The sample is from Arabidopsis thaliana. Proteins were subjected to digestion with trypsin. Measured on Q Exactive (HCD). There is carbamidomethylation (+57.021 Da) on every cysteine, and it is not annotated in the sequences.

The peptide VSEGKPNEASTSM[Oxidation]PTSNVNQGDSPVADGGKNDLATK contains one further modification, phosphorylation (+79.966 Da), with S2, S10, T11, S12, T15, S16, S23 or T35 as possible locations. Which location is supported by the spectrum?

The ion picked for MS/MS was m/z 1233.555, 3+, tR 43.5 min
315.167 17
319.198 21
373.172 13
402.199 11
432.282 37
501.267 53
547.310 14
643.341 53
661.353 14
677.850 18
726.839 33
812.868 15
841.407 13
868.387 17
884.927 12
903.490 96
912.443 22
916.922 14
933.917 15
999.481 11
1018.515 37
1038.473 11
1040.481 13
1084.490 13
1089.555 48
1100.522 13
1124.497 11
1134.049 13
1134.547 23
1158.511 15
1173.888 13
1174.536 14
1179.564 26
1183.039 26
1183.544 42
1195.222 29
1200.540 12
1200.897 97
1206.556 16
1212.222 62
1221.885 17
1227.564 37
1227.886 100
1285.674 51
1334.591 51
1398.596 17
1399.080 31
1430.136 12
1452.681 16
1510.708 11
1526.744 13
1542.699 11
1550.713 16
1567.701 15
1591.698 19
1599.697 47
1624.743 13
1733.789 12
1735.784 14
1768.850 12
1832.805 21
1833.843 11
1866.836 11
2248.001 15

Localization to S23 is in line with y14++ at 726.839, y16++ at 812.868 and y14 at 1452.681; localization to S16 is not. Compatible with y14++ at 726.839, y16++ at 812.868 and y14 at 1452.681: S23. Not compatible: T15. Checked against y14++ at 726.839, y23++ at 1183.039 and b13 at 1334.591: S23 fits, no fit for S12. Modified at S23: VSEGKPNEASTSM[Oxidation]PTSNVNQGDS[Phospho]PVADGGKNDLATK.

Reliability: 0.99
Peak identities: 1227.89 is prec-NH3+++, 1200.90 is prec-H3PO4+++, 903.49 is y9, 1212.22 is prec-CH4SO+++, 643.34 is y13++, 501.27 is b5, 1334.59 is b13, 1285.67 is y13, 1089.56 is y11, 1599.70 is y31++, 1183.54 is y23++ 13C, 1018.52 is y10, 432.28 is y4, 1227.56 is prec-H2O+++, 726.84 is y14++, 1183.04 is y23++, 1134.55 is y23-H3PO4++ 13C, 912.44 is b9, 319.20 is y3, 677.85 is y14-H3PO4++, 1398.60 is b27++, 868.39 is y17-NH3++, 315.17 is int. EGK, 1452.68 is y14, 1550.71 is y31-H3PO4++, 1567.70 is y15, 812.87 is y16++, 1158.51 is b23-H3PO4++, 933.92 is y18++, 661.35 is y6, 1174.54 is y23-NH3++, 916.92 is b18++, 547.31 is y5, 373.17 is b4, 1526.74 is y16-H3PO4, 1134.05 is y23-H3PO4++, 1040.48 is y20++, 841.41 is b8, 1100.52 is b11, 1768.85 is y18-H3PO4, 1200.54 is y35+++, 884.93 is y18-H3PO4++, 1866.84 is y18, 999.48 is b10, 402.20 is int. SEGK